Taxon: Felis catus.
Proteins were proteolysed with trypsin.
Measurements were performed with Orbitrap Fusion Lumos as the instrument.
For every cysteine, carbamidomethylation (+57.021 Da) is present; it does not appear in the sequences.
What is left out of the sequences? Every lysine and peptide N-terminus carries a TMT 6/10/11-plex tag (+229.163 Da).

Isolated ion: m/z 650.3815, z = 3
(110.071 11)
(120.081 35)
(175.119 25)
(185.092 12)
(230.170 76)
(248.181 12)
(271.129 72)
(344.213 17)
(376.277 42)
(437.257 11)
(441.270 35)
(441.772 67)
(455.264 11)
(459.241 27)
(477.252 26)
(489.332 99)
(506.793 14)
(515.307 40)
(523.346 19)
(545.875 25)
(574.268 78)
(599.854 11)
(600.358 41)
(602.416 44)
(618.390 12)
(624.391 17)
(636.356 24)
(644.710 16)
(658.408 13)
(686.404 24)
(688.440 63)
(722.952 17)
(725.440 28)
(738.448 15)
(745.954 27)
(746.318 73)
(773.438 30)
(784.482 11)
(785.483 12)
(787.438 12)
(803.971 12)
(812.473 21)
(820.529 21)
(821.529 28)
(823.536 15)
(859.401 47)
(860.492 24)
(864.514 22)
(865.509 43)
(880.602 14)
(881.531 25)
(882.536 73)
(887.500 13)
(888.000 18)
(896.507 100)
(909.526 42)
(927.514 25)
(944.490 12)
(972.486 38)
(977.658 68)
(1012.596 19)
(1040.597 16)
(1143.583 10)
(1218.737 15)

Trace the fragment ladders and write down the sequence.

With a charge of 3+, the precursor at m/z 650.3815 amounts to 1948.123 Da as a neutral molecule.

y fragments, read from the C-terminus, starting with one water and one proton (19.018):
y1 376.277: +357.259 = K(+229.16)
y3 880.602: +504.325 = a mass that would fit F + K(+229.16)
y4 977.658: +97.056 = P
From the final y ion to the whole peptide (MH+): 971.47 = a gap, left open

b ladder as read from the N-terminus, with a proton (1.007) as the base:
b1 344.213: +343.206 = N with the terminal +229.16
b2 459.241: +115.028 = D
b3 574.268: +115.027 = perhaps D
b5 746.318: +172.050 = a mass that would fit D + G
b6 859.401: +113.083 = L/I
b7 972.486: +113.085 = L/I

Putting the steps together: ND(115.027 Da)(172.050 Da)LLP(504.325 Da)K. This is not a full sequence. L = Leu or Ile.

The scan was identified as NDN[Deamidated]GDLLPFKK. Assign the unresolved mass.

- N[Deamidated]: calculated 115.027, observed 115.027
- GD: calculated 172.048, observed 172.050
- FK[TMT6plex]: calculated 504.326, observed 504.325
Whole peptide: calculated 1948.124 Da, measured 1948.123.

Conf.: near certain, 99%
Labelled peaks: 120.081 is Imm-F | 230.170 is tag ion | 344.213 is b1 | 376.277 is y1 | 459.241 is b2 | 489.332 is y4++ | 545.875 is y5++ | 574.268 is b3 | 602.416 is y6++ | 644.710 is precursor-NH3+++ | 688.440 is y8++ | 745.954 is y9++ | 746.318 is b5 | 787.438 is b10++ | 859.401 is b6 | 880.602 is y3 | 944.490 is a7 | 972.486 is b7 | 977.658 is y4